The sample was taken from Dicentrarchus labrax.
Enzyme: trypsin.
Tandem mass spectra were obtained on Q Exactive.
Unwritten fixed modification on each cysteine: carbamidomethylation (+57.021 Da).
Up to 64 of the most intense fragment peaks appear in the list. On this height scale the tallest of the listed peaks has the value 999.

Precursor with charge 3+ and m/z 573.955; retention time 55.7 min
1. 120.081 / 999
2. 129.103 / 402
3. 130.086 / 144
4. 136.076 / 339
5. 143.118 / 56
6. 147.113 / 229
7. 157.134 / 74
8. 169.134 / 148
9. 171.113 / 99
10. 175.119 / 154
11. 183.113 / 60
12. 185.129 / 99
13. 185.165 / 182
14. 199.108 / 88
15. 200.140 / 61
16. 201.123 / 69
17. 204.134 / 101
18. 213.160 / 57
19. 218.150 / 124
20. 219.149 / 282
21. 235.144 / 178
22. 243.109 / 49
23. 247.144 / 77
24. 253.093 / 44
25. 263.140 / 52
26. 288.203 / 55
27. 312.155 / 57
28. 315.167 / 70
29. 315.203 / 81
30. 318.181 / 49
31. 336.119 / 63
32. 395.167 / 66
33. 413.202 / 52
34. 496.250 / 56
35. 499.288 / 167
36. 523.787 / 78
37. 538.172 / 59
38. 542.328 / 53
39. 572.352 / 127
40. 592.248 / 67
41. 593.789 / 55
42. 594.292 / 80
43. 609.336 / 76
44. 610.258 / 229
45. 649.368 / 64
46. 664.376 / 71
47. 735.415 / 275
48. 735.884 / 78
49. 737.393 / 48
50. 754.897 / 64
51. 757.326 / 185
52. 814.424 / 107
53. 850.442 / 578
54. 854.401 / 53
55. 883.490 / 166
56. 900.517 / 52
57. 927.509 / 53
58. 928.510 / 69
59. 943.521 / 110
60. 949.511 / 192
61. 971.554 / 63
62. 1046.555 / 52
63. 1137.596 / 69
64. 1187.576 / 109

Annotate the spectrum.
imm F 120.081; y8 850.442; y1-18 129.103; y7 735.415; y1 147.113; b6 610.258; b7 757.326; y1-17 130.086; y6 664.376; b6-18 592.248; b4 395.167; internal-AGN 243.109; b2 253.093

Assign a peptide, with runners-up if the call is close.
HDAATNFIDAGNAFKK
Confidence: near certain
Further peaks fit a co-eluting peptide: VYGDIVPSPAK (2+), giving y2 218.150; b2 263.140; y3 315.203; y5 499.288; y9 883.490; y10 1046.555